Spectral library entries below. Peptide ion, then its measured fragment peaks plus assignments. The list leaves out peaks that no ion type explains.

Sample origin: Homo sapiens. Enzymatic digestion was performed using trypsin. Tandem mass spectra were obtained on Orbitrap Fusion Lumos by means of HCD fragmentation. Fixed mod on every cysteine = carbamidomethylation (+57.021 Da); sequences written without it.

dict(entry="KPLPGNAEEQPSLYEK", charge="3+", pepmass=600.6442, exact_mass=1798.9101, x=[736.384, 368.696, 807.432, 936.473, 678.391, 339.237, 847.416, 607.354, 639.333, 993.487, 423.719, 1064.530, 532.769, 468.739, 147.112], i=[100, 33, 30, 24, 21, 20, 17, 16, 11, 10, 10, 10, 8, 8, 7], annotation=["y6", "y6++", "b8", "b9", "b7", "b3", "y7-NH3", "b6", "y5", "y8", "y7-H2O++", "b10", "b10++", "b9++", "y1"])
Reliability: 99%